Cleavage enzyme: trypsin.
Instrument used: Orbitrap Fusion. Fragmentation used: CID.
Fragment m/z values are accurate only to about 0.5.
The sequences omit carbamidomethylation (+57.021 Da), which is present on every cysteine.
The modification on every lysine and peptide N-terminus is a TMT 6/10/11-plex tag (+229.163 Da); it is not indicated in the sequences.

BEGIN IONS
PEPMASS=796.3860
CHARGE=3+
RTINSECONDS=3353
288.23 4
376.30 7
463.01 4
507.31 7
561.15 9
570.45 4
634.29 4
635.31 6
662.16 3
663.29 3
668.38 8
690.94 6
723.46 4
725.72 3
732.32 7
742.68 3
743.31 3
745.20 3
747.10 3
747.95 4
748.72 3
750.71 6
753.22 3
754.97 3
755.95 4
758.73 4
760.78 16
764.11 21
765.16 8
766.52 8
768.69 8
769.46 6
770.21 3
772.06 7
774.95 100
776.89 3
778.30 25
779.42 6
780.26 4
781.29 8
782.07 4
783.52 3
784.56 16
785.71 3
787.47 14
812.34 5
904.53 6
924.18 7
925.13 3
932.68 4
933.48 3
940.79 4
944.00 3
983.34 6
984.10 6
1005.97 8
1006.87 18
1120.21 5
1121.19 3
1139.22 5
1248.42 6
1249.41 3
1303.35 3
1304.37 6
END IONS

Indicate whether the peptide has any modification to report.
No, none to report.

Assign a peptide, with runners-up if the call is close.
VSCSESQLQSQCEQMK (near certain, 99%)

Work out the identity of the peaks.
| m/z | ion |
|---|---|
| 635.31 | y3 |
| 764.11 | y4 |
| 924.18 | y5 |
| 634.29 | y8(2+) |
| 561.15 | b8(2+) |
| 1248.42 | b9 |
| 732.32 | b11(2+) |
| 812.34 | b12(2+) |
| 940.79 | b14(2+) |
| 1006.87 | b15(2+) |
| 765.16 | y4 M+1 |
| 925.13 | y5 M+1 |
| 1249.41 | b9 M+1 |